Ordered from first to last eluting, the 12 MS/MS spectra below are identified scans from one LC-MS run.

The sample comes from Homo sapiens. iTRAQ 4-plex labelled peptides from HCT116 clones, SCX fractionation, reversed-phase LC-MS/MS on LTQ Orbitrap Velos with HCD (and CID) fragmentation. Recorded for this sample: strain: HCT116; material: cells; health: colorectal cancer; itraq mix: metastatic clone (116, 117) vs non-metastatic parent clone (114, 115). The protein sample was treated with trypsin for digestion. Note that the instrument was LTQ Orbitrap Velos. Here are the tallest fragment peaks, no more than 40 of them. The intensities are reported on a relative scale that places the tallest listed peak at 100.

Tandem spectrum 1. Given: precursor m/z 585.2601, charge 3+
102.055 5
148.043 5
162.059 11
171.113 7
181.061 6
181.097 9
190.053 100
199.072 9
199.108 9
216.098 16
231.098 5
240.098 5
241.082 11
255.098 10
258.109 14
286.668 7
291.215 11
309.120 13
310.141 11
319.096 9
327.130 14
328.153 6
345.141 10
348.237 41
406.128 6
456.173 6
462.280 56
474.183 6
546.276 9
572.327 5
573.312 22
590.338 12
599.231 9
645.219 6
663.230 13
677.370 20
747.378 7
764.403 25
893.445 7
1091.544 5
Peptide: (ac)-M(ox)ESQEPTESSQNGK(itraq4)
Reliability: confident
Other contenders: none close
Mods: acetylation on the N-terminus, oxidation on M1 and an iTRAQ 4-plex tag on K14; Formula: C66[13C]3H112N19[15N]O31S; Theoretical neutral mass: 1752.7594 Da; Bond coverage: 11 of 13; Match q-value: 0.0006; Stretches of unproven order: Q4-E5, P6-T7
Identified fragments:
102.055 5 imm E
148.043 5 ?
162.059 11 a1
171.113 7 internal PT-28
181.061 6 ?
181.097 9 internal PT-18
190.053 100 b1
199.072 9 ?
199.108 9 internal PT
216.098 16 internal SQ
231.098 5 internal TE
240.098 5 internal QE-18
241.082 11 ?
255.098 10 b2-64
258.109 14 internal QE
286.668 7 ?
291.215 11 y1
309.120 13 ?
310.141 11 internal EPT-18
319.096 9 b2
327.130 14 internal ESQ-18
328.153 6 internal EPT
345.141 10 internal ESQ
348.237 41 y2
406.128 6 b3
456.173 6 ?
462.280 56 y3
474.183 6 internal ESQE
546.276 9 y9^2
572.327 5 y4-18
573.312 22 y4-17
590.338 12 y4
599.231 9 b5-64
645.219 6 b5-18
663.230 13 b5
677.370 20 y5
747.378 7 y6-17
764.403 25 y6
893.445 7 y7
1091.544 5 y9

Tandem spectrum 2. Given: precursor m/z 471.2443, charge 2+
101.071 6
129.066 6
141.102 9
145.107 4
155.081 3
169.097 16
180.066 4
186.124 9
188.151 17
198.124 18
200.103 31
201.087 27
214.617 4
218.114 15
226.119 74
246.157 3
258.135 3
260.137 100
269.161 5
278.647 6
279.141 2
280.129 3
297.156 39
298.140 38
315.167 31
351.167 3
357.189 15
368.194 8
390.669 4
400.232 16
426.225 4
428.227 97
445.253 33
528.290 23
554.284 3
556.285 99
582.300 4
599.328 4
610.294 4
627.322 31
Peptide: (itraq4)-DPAQAPQA
Reliability: confident
Other contenders: none close
Mods: an iTRAQ 4-plex tag on the N-terminus; Formula: C37[13C]3H64N11[15N]O14; Theoretical neutral mass: 940.4736 Da; Bond coverage: 6 of 7; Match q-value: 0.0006; Stretches of unproven order: Q7-A8
Identified fragments:
101.071 6 imm Q
129.066 6 ?
141.102 9 internal PA-28
145.107 4 ?
155.081 3 ?
169.097 16 internal PA
180.066 4 ?
186.124 9 ?
188.151 17 ?
198.124 18 internal PQ-28
200.103 31 y2-18
201.087 27 y2-17
214.617 4 ?
218.114 15 y2
226.119 74 internal PQ
246.157 3 ?
258.135 3 ?
260.137 100 b1
269.161 5 ?
278.647 6 ?
279.141 2 ?
280.129 3 ?
297.156 39 y3-18
298.140 38 y3-17
315.167 31 y3
351.167 3 ?
357.189 15 b2
368.194 8 y4-18
390.669 4 ?
400.232 16 a3
426.225 4 ?
428.227 97 b3
445.253 33 ?
528.290 23 a4
554.284 3 ?
556.285 99 b4
582.300 4 ?
599.328 4 a5
610.294 4 b5-17
627.322 31 b5

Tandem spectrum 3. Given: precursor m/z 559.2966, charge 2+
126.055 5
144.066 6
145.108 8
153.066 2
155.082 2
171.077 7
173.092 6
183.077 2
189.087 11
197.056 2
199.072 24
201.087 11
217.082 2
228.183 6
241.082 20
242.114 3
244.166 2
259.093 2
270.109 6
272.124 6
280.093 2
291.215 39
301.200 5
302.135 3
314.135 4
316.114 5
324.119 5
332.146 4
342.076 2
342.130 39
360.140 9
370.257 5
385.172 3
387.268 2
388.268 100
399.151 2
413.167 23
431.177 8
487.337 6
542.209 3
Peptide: (ac)-TDTAEAVPK(itraq4)
Reliability: confident
Other contenders: none close
Mods: acetylation on the N-terminus and an iTRAQ 4-plex tag on K9; Formula: C45[13C]3H80N11[15N]O18; Theoretical neutral mass: 1116.5785 Da; Bond coverage: 7 of 8; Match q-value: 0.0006; Stretches of unproven order: E5-A6
Identified fragments:
126.055 5 ?
144.066 6 b1
145.108 8 tag ion
153.066 2 ?
155.082 2 internal TA-18
171.077 7 ?
173.092 6 internal TA
183.077 2 internal AE-18
189.087 11 internal DT-28
197.056 2 ?
199.072 24 internal DT-18
201.087 11 internal AE
217.082 2 internal DT
228.183 6 ?
241.082 20 b2-18
242.114 3 ?
244.166 2 ?
259.093 2 b2
270.109 6 ?
272.124 6 internal AEA
280.093 2 ?
291.215 39 y1
301.200 5 ?
302.135 3 internal TAE
314.135 4 ?
316.114 5 ?
324.119 5 ?
332.146 4 a3
342.076 2 ?
342.130 39 b3-18
360.140 9 b3
370.257 5 y2-18
385.172 3 ?
387.268 2 ?
388.268 100 y2
399.151 2 ?
413.167 23 b4-18
431.177 8 b4
487.337 6 y3
542.209 3 b5-18

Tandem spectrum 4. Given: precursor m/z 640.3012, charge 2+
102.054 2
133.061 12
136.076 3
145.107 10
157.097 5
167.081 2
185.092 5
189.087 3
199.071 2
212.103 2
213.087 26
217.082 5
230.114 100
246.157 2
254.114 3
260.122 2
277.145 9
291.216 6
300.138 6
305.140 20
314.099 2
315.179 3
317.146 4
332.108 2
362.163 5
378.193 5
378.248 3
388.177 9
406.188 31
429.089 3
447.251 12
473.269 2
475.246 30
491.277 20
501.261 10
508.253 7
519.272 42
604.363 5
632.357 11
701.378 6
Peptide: (itraq4)-C(cam)TLISEDSPN
Reliability: confident
Other contenders: none close
Mods: an iTRAQ 4-plex tag on the N-terminus and carbamidomethylation on C1; Formula: C49[13C]3H86N13[15N]O21S; Theoretical neutral mass: 1278.5884 Da; Bond coverage: 7 of 9; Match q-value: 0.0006; Stretches of unproven order: S5-D7
Identified fragments:
102.054 2 imm E
133.061 12 y1
136.076 3 ?
145.107 10 ?
157.097 5 internal SP-28
167.081 2 internal SP-18
185.092 5 internal SP
189.087 3 internal SE-28
199.071 2 internal SE-18
212.103 2 y2-18
213.087 26 y2-17
217.082 5 internal SE
230.114 100 y2
246.157 2 ?
254.114 3 ?
260.122 2 ?
277.145 9 a1
291.216 6 ?
300.138 6 ?
305.140 20 b1
314.099 2 internal SED-18
315.179 3 ?
317.146 4 y3
332.108 2 internal SED
362.163 5 ?
378.193 5 a2
378.248 3 ?
388.177 9 b2-18
406.188 31 b2
429.089 3 ?
447.251 12 ?
473.269 2 ?
475.246 30 ?
491.277 20 a3
501.261 10 b3-18
508.253 7 ?
519.272 42 b3
604.363 5 a4
632.357 11 b4
701.378 6 b5-18

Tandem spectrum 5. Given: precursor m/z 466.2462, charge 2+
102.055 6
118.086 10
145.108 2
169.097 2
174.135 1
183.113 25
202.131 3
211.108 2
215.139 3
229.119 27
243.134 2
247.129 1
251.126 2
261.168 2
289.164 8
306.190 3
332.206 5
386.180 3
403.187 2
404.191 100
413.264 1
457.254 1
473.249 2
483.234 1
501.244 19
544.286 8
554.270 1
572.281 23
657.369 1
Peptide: (itraq4)-GSDPAIEV
Reliability: confident
Other contenders: none close
Mods: an iTRAQ 4-plex tag on the N-terminus; Formula: C37[13C]3H66N9[15N]O15; Theoretical neutral mass: 930.4780 Da; Bond coverage: 7 of 7; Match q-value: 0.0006; Stretches of unproven order: none
Identified fragments:
102.055 6 imm E
118.086 10 y1
145.108 2 tag ion
169.097 2 internal PA
174.135 1 a1
183.113 25 ?
202.131 3 b1
211.108 2 ?
215.139 3 internal IE-28
229.119 27 y2-18
243.134 2 internal IE
247.129 1 y2
251.126 2 ?
261.168 2 a2
289.164 8 b2
306.190 3 ?
332.206 5 ?
386.180 3 b3-18
403.187 2 ?
404.191 100 b3
413.264 1 ?
457.254 1 ?
473.249 2 a4
483.234 1 b4-18
501.244 19 b4
544.286 8 a5
554.270 1 b5-18
572.281 23 b5
657.369 1 ?

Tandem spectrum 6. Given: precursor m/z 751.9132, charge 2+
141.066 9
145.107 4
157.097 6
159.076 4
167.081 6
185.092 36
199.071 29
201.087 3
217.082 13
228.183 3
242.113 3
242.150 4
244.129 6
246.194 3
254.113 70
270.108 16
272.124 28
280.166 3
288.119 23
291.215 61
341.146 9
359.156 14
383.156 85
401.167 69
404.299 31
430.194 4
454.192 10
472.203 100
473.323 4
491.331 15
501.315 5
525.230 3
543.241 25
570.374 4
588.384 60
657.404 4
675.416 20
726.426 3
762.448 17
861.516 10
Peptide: (ac)-AASEAAVVSSPSLK(itraq4)
Reliability: confident
Other contenders: none close
Mods: acetylation on the N-terminus and an iTRAQ 4-plex tag on K14; Formula: C62[13C]3H111N16[15N]O23; Theoretical neutral mass: 1501.8110 Da; Bond coverage: 12 of 13; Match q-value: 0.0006; Stretches of unproven order: A1-A2
Identified fragments:
141.066 9 internal AS-18
145.107 4 ?
157.097 6 a2
159.076 4 internal AS
167.081 6 b2-18
185.092 36 b2
199.071 29 internal SE-18
201.087 3 internal EA
217.082 13 internal SE
228.183 3 ?
242.113 3 ?
242.150 4 internal AAV
244.129 6 a3
246.194 3 ?
254.113 70 b3-18
270.108 16 internal ASE-18
272.124 28 b3
280.166 3 ?
288.119 23 internal ASE
291.215 61 y1
341.146 9 ?
359.156 14 internal ASEA
383.156 85 b4-18
401.167 69 b4
404.299 31 y2
430.194 4 ?
454.192 10 b5-18
472.203 100 b5
473.323 4 y3-18
491.331 15 y3
501.315 5 ?
525.230 3 b6-18
543.241 25 b6
570.374 4 y4-18
588.384 60 y4
657.404 4 y5-18
675.416 20 y5
726.426 3 ?
762.448 17 y6
861.516 10 y7

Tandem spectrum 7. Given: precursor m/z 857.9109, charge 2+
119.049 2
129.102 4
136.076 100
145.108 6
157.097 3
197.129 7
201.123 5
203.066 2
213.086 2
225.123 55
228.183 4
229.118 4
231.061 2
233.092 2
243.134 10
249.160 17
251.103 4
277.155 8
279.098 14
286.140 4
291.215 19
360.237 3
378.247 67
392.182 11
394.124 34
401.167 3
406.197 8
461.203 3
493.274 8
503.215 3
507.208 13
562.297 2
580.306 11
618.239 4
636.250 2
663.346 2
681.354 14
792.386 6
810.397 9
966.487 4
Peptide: (ac)-SLYDDLGVETSDSK(itraq4)
Reliability: confident
Other contenders: none close
Mods: acetylation on the N-terminus and an iTRAQ 4-plex tag on K14; Formula: C70[13C]3H115N16[15N]O30; Theoretical neutral mass: 1713.8067 Da; Bond coverage: 10 of 13; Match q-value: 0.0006; Stretches of unproven order: S1-L2, G7-V8
Identified fragments:
119.049 2 ?
129.102 4 internal GV-28
136.076 100 imm Y
145.108 6 tag ion
157.097 3 internal GV
197.129 7 ?
201.123 5 internal DL-28
203.066 2 internal SD
213.086 2 ?
225.123 55 b2-18
228.183 4 ?
229.118 4 internal DL
231.061 2 internal DD
233.092 2 ?
243.134 10 b2
249.160 17 internal LY-28
251.103 4 internal YD-28
277.155 8 internal LY
279.098 14 internal YD
286.140 4 internal DLG
291.215 19 y1
360.237 3 y2-18
378.247 67 y2
392.182 11 internal LYD
394.124 34 internal YDD
401.167 3 internal DDLG
406.197 8 b3
461.203 3 ?
493.274 8 y3
503.215 3 b4-18
507.208 13 internal LYDD
562.297 2 y4-18
580.306 11 y4
618.239 4 b5-18
636.250 2 b5
663.346 2 y5-18
681.354 14 y5
792.386 6 y6-18
810.397 9 y6
966.487 4 y8

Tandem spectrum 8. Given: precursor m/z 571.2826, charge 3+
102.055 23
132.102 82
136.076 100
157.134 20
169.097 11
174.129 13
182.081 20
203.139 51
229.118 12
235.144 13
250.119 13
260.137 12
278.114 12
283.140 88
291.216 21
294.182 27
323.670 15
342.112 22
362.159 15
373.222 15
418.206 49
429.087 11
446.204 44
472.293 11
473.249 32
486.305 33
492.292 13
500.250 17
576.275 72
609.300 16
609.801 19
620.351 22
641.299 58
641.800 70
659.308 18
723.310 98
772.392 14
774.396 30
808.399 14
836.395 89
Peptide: (itraq4)-TGDTGM(ox)LPANYVEAI
Reliability: probable
Other contenders: none close
Mods: an iTRAQ 4-plex tag on the N-terminus and oxidation on M6; Formula: C71[13C]3H118N17[15N]O26S; Theoretical neutral mass: 1710.8256 Da; Bond coverage: 6 of 14; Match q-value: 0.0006; Stretches of unproven order: T1-D3, T4-G5, P8-E13
Identified fragments:
102.055 23 imm E
132.102 82 y1
136.076 100 imm Y
157.134 20 ?
169.097 11 internal PA
174.129 13 ?
182.081 20 ?
203.139 51 y2
229.118 12 internal VE
235.144 13 ?
250.119 13 internal NY-28
260.137 12 ?
278.114 12 internal NY
283.140 88 internal PAN
291.216 21 ?
294.182 27 ?
323.670 15 ?
342.112 22 ?
362.159 15 ?
373.222 15 ?
418.206 49 b3
429.087 11 ?
446.204 44 internal PANY
472.293 11 ?
473.249 32 ?
486.305 33 ?
492.292 13 ?
500.250 17 ?
576.275 72 b5
609.300 16 ?
609.801 19 ?
620.351 22 ?
641.299 58 ?
641.800 70 ?
659.308 18 b6-64
723.310 98 b6
772.392 14 b7-64
774.396 30 ?
808.399 14 a7
836.395 89 b7

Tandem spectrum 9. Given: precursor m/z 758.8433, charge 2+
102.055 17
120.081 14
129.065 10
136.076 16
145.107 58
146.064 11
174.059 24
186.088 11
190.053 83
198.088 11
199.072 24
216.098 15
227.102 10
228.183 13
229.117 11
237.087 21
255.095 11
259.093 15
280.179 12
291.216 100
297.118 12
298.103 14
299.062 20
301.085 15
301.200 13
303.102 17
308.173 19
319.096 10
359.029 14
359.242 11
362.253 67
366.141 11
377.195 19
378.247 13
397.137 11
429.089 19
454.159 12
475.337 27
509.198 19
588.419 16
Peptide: (ac)-MEADASVDMFSK(itraq4)
Reliability: probable
Other contenders: none close
Mods: acetylation on the N-terminus and an iTRAQ 4-plex tag on K12; Formula: C61[13C]3H101N14[15N]O23S2; Theoretical neutral mass: 1515.6707 Da; Bond coverage: 4 of 11; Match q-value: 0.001; Stretches of unproven order: A3-F10
Identified fragments:
102.055 17 imm E
120.081 14 imm F
129.065 10 ?
136.076 16 ?
145.107 58 ?
146.064 11 a1
174.059 24 b1
186.088 11 ?
190.053 83 ?
198.088 11 ?
199.072 24 ?
216.098 15 ?
227.102 10 ?
228.183 13 ?
229.117 11 ?
237.087 21 ?
255.095 11 ?
259.093 15 ?
280.179 12 ?
291.216 100 y1
297.118 12 ?
298.103 14 ?
299.062 20 ?
301.085 15 ?
301.200 13 ?
303.102 17 b2
308.173 19 ?
319.096 10 ?
359.029 14 ?
359.242 11 ?
362.253 67 ?
366.141 11 ?
377.195 19 ?
378.247 13 y2
397.137 11 ?
429.089 19 ?
454.159 12 ?
475.337 27 ?
509.198 19 ?
588.419 16 ?

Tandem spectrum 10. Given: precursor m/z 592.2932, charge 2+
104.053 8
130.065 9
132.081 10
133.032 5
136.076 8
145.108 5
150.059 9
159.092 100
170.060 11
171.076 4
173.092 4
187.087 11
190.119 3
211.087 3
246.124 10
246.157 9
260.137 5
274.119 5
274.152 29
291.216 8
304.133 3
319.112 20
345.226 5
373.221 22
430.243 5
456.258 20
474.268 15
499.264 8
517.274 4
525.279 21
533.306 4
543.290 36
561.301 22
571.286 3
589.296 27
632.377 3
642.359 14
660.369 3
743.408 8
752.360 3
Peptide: (itraq4)-EVTSVTSWM
Reliability: confident
Other contenders: none close
Mods: an iTRAQ 4-plex tag on the N-terminus; Formula: C49[13C]3H82N11[15N]O17S; Theoretical neutral mass: 1182.5713 Da; Bond coverage: 6 of 8; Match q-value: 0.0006; Stretches of unproven order: T6-W8
Identified fragments:
104.053 8 imm M
130.065 9 ?
132.081 10 ?
133.032 5 ?
136.076 8 ?
145.108 5 tag ion
150.059 9 y1
159.092 100 imm W
170.060 11 ?
171.076 4 ?
173.092 4 ?
187.087 11 ?
190.119 3 ?
211.087 3 ?
246.124 10 internal SW-28
246.157 9 a1
260.137 5 ?
274.119 5 internal SW
274.152 29 b1
291.216 8 ?
304.133 3 ?
319.112 20 ?
345.226 5 a2
373.221 22 b2
430.243 5 ?
456.258 20 b3-18
474.268 15 b3
499.264 8 ?
517.274 4 ?
525.279 21 ?
533.306 4 a4
543.290 36 b4-18
561.301 22 b4
571.286 3 ?
589.296 27 ?
632.377 3 a5
642.359 14 b5-18
660.369 3 b5
743.408 8 b6-18
752.360 3 ?

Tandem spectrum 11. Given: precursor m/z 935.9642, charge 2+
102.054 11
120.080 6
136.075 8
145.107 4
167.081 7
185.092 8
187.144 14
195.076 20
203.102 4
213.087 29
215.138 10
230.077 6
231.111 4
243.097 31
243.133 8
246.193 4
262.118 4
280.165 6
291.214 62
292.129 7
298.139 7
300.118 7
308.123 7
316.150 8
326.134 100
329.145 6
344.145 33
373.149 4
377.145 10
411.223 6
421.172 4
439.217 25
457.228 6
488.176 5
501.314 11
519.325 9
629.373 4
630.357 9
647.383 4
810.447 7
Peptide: (ac)-AETLEFNDVYQEVK(itraq4)
Reliability: confident
Other contenders: none close
Mods: acetylation on the N-terminus and an iTRAQ 4-plex tag on K14; Formula: C81[13C]3H127N18[15N]O29; Theoretical neutral mass: 1869.9118 Da; Bond coverage: 7 of 13; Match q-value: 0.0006; Stretches of unproven order: A1-E2, E5-V9, E12-V13
Identified fragments:
102.054 11 imm E
120.080 6 imm F
136.075 8 imm Y
145.107 4 tag ion
167.081 7 ?
185.092 8 ?
187.144 14 internal TL-28
195.076 20 ?
203.102 4 ?
213.087 29 ?
215.138 10 internal TL
230.077 6 internal ND
231.111 4 ?
243.097 31 b2
243.133 8 internal LE
246.193 4 ?
262.118 4 internal FN
280.165 6 ?
291.214 62 y1
292.129 7 internal YQ
298.139 7 ?
300.118 7 ?
308.123 7 ?
316.150 8 a3
326.134 100 b3-18
329.145 6 internal NDV
344.145 33 b3
373.149 4 ?
377.145 10 internal FND
411.223 6 ?
421.172 4 internal YQE
439.217 25 b4-18
457.228 6 b4
488.176 5 ?
501.314 11 y3-18
519.325 9 y3
629.373 4 y4-18
630.357 9 y4-17
647.383 4 y4
810.447 7 y5

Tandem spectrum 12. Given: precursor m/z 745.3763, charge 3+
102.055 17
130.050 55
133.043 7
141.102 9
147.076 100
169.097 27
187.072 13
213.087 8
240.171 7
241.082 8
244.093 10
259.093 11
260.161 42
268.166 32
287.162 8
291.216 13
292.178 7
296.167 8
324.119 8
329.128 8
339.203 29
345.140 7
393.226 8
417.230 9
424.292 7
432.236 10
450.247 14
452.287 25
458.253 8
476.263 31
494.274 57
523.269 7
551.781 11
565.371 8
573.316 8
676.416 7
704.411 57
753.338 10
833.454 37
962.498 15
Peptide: (itraq4)-FTTPIEETGGEGC(cam)PAVALIQ
Reliability: probable
Other contenders: none close
Mods: an iTRAQ 4-plex tag on the N-terminus and carbamidomethylation on C13; Formula: C95[13C]3H156N23[15N]O33S; Theoretical neutral mass: 2233.1058 Da; Bond coverage: 8 of 19; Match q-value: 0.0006; Stretches of unproven order: P4-I5, T8-L18
Identified fragments:
102.055 17 imm E
130.050 55 y1-17
133.043 7 imm C(cam)
141.102 9 internal PA-28
147.076 100 y1
169.097 27 internal PA
187.072 13 internal GE
213.087 8 ?
240.171 7 ?
241.082 8 internal EE-18
244.093 10 internal GGE
259.093 11 internal EE
260.161 42 y2
268.166 32 internal PAV
287.162 8 ?
291.216 13 ?
292.178 7 b1
296.167 8 ?
324.119 8 ?
329.128 8 internal C(cam)PA
339.203 29 internal PAVA
345.140 7 internal ETGG
393.226 8 b2
417.230 9 ?
424.292 7 ?
432.236 10 ?
450.247 14 ?
452.287 25 internal PAVAL
458.253 8 ?
476.263 31 b3-18
494.274 57 b3
523.269 7 ?
551.781 11 ?
565.371 8 internal PAVALI
573.316 8 b4-18
676.416 7 a5
704.411 57 b5
753.338 10 ?
833.454 37 b6
962.498 15 b7